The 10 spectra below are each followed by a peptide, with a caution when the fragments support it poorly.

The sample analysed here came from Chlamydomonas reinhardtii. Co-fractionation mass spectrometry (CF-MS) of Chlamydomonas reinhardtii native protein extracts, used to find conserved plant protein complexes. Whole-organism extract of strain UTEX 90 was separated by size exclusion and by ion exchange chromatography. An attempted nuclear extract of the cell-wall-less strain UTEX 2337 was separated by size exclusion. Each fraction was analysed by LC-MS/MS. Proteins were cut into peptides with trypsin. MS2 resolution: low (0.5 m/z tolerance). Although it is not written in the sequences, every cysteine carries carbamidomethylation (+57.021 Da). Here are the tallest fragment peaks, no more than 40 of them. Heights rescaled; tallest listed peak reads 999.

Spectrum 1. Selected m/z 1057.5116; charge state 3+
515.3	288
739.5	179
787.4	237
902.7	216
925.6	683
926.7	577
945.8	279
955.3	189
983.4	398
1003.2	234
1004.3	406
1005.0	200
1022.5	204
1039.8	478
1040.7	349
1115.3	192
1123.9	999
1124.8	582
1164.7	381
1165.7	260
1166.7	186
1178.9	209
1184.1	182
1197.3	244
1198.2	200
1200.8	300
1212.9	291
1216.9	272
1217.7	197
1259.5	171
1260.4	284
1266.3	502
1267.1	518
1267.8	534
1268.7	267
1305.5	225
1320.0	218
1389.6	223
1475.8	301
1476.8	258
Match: LEALAAGLWPAAPADGSTGAGGAGSAYGGSAPAGDR
Chance of being right: 90%
Peaks accounted for: 515.3 [y5+] | 739.5 [b8+] | 787.4 [y9+] | 925.6 [b9+] | 955.3 [y23++] | 1004.3 [y24++] | 1022.5 [b10+] | 1039.8 [y25++] | 1123.9 [y27++] | 1164.7 [b12+] | 1184.1 [b27-H2O++ or b27-NH3++] | 1216.9 [y28++]

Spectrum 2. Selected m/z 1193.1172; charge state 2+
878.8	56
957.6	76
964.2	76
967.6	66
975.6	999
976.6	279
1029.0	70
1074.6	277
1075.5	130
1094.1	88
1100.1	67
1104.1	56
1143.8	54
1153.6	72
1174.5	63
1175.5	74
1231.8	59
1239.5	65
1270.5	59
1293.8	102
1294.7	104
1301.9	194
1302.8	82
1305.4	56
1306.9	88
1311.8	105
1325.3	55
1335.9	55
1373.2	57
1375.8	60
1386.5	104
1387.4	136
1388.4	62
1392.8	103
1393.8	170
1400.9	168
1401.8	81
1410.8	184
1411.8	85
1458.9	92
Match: SVGAAGGQEDIVNLVPTAAAATSTGK
Chance of being right: 60%
Peaks accounted for: 967.6 [b11-H2O+] | 975.6 [y11+] | 976.6 [y11+ isotope] | 1074.6 [y12+] | 1075.5 [y12+ isotope] | 1100.1 [y24++] | 1293.8 [b14-H2O+] | 1294.7 [b14-NH3+] | 1301.9 [y14+] | 1302.8 [y14+ isotope] | 1311.8 [b14+] | 1392.8 [b15-H2O+] | 1393.8 [b15-NH3+] | 1400.9 [y15+] | 1401.8 [y15+ isotope] | 1410.8 [b15+] | 1411.8 [b15+ isotope]

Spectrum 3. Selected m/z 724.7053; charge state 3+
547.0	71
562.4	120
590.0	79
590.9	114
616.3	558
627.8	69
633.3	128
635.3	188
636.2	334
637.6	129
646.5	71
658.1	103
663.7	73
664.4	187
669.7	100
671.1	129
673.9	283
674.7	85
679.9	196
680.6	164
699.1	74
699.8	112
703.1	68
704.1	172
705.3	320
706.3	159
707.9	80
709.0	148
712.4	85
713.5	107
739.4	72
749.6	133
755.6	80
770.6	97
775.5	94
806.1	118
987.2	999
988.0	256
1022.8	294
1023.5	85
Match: KAPSSRPGAGASTSAAAAAGPSSSK
Chance of being right: 90%
Peaks accounted for: 562.4 [y6+] | 616.3 [y7-NH3+] | 633.3 [y7+] | 770.6 [b18++] | 775.5 [y9+] | 806.1 [b19++] | 987.2 [y23++] | 1022.8 [y24++]

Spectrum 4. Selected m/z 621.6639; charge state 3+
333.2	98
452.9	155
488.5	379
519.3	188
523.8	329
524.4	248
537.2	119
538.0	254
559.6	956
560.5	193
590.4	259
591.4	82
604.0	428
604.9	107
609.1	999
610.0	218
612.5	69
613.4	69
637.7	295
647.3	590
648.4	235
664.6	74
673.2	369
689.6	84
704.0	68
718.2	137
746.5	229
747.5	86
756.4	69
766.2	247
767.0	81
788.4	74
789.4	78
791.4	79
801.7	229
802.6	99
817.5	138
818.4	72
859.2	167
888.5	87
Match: HAVPSADILAAAVGAWADK
Chance of being right: 99%
Peaks accounted for: 333.2 [y3+] | 452.9 [b9++] | 488.5 [b10++] | 519.3 [y4+] | 523.8 [b11++] | 537.2 [y11++] | 559.6 [b12++] | 590.4 [y5+] | 591.4 [y5+ isotope] | 609.1 [b13++] | 637.7 [b14++] | 647.3 [y6+] | 648.4 [y6+ isotope] | 673.2 [b15++] | 746.5 [y7+] | 747.5 [y7+ isotope] | 766.2 [b16++] | 791.4 [b8+] | 801.7 [b17++] | 817.5 [y8+] | 818.4 [y8+ isotope] | 859.2 [b18++] | 888.5 [y9+]

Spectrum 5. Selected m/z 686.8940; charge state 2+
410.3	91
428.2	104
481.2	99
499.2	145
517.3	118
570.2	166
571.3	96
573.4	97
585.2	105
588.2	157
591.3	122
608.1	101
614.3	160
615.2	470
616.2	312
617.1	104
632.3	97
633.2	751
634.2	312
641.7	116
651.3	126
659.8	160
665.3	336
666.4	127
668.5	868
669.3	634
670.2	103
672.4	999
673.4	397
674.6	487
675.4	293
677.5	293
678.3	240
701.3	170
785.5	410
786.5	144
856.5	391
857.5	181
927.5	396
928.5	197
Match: SGSTLAALPSLLSR
Chance of being right: 90%
Peaks accounted for: 428.2 [b5-H2O+] | 499.2 [b6-H2O+] | 517.3 [b6+] | 570.2 [b7-H2O+] | 588.2 [b7+] | 615.2 [y12++] | 672.4 [y6+] | 673.4 [y6+ isotope] | 701.3 [b8+] | 785.5 [y7+] | 786.5 [y7+ isotope] | 856.5 [y8+] | 857.5 [y8+ isotope] | 927.5 [y9+] | 928.5 [y9+ isotope]

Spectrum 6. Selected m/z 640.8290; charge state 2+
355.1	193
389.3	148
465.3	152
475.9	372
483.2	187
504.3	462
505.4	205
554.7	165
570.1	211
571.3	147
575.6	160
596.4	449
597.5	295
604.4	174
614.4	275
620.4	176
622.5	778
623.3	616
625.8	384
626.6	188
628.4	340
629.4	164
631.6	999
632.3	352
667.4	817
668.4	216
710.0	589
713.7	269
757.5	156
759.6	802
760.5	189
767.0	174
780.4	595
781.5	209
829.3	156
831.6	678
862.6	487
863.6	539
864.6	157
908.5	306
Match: EAATQLYDTLR
Chance of being right: 99%
Peaks accounted for: 355.1 [b4-H2O+] | 389.3 [y3+] | 483.2 [b5-H2O+] | 504.3 [y4+] | 505.4 [y4+ isotope] | 596.4 [b6-H2O+] | 614.4 [b6+] | 631.6 [prec-H2O++] | 667.4 [y5+] | 668.4 [y5+ isotope] | 780.4 [y6+] | 781.5 [y6+ isotope] | 908.5 [y7+]

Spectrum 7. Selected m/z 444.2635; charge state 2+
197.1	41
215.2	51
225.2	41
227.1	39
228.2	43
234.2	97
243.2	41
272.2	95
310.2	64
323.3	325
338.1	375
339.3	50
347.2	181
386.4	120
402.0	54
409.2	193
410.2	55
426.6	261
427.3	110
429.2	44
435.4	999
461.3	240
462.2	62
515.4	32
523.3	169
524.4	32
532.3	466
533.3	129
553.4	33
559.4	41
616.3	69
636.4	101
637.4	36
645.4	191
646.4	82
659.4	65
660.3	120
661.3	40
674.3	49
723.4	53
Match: EIIANLSK
Chance of being right: 99%
Peaks accounted for: 215.2 [a2+] | 225.2 [b2-H2O+] | 234.2 [y2+] | 243.2 [b2+] | 323.3 [y6++] | 338.1 [b3-H2O+] | 347.2 [y3+] | 409.2 [b4-H2O+] | 410.2 [b4-H2O+ isotope] | 427.3 [b4+] | 435.4 [prec-H2O++] | 461.3 [y4+] | 462.2 [y4+ isotope] | 523.3 [b5-H2O+] | 532.3 [y5+] | 533.3 [y5+ isotope] | 636.4 [b6-H2O+] | 645.4 [y6+] | 646.4 [y6+ isotope] | 723.4 [b7-H2O+]

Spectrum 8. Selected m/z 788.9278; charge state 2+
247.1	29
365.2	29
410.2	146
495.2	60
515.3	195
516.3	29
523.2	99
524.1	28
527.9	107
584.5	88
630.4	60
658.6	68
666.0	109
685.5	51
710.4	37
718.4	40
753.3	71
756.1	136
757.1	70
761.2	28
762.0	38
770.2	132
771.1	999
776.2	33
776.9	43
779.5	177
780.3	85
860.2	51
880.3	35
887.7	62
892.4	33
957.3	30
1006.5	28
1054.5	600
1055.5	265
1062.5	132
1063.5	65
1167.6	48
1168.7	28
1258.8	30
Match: FVYLPSGQGLPVSGR
Chance of being right: 99%
Peaks accounted for: 247.1 [b2+] | 410.2 [b3+] | 495.2 [a4+] | 515.3 [y5+] | 516.3 [y5+ isotope] | 523.2 [b4+] | 524.1 [b4+ isotope] | 527.9 [y11++] | 584.5 [y12++] | 666.0 [y13++] | 685.5 [y7+] | 892.4 [b8+] | 957.3 [y10+] | 1054.5 [y11+] | 1055.5 [y11+ isotope] | 1062.5 [b10+] | 1063.5 [b10+ isotope] | 1167.6 [y12+] | 1168.7 [y12+ isotope] | 1258.8 [b12+]

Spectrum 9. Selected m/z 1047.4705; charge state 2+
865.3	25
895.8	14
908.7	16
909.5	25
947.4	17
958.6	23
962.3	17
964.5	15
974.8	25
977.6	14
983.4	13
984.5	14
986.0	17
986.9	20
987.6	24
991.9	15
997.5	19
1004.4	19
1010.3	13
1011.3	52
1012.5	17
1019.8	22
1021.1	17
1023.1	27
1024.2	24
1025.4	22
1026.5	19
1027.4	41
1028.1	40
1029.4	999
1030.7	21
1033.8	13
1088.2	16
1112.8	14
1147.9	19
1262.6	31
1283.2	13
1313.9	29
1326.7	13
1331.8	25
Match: no confident match

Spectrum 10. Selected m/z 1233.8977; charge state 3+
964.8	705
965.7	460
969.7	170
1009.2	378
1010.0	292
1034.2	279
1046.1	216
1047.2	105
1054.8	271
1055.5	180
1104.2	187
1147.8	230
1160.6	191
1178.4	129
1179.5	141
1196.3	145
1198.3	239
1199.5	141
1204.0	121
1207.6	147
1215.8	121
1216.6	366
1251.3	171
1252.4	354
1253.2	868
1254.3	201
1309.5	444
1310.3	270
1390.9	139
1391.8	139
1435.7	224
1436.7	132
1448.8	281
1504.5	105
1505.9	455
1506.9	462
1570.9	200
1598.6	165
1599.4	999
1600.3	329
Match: SDTSLGEDDYLPISVAVSCADGTVYKEDDVTSYK
Chance of being right: 90%
Peaks accounted for: 969.7 [y17++] | 1054.8 [y19++] | 1104.2 [y20++ or y30+++] | 1147.8 [y21++] | 1178.4 [b11-H2O+] | 1204.0 [y22++] | 1252.4 [y23++] | 1309.5 [y24++] | 1390.9 [y25++] | 1504.5 [y13+] | 1505.9 [y27++] | 1598.6 [y29++]